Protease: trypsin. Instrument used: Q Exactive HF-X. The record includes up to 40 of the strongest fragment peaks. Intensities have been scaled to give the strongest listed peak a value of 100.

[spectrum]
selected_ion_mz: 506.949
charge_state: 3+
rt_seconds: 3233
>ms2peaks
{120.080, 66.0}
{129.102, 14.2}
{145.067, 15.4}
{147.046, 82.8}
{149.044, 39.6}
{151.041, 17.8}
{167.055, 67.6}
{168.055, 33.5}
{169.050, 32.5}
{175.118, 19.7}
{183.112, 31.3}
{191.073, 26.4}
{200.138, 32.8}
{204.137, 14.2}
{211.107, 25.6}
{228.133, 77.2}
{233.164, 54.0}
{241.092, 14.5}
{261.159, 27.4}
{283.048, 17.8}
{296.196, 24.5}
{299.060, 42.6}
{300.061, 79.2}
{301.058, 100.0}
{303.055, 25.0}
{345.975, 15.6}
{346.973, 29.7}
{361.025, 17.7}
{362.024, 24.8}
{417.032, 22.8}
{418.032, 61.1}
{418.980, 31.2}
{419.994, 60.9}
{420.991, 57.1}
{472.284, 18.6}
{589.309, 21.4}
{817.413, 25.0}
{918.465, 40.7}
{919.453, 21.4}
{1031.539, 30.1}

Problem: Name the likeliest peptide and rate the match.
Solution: LNIFLTDLSHFAK
Assignment confidence: near certain, 99%
Alternatives: -

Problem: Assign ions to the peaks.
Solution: 228.133 is b2, 120.080 is F immonium, 918.465 is y8, 200.138 is a2, 183.112 is y3^2, 1031.539 is y9, 211.107 is b2-NH3, 817.413 is y7, 589.309 is y5, 129.102 is y1-H2O

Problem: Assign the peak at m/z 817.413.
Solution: Ion y7 is the peak at m/z 817.413: the last 7 residues (DLSHFAK), charge 1+.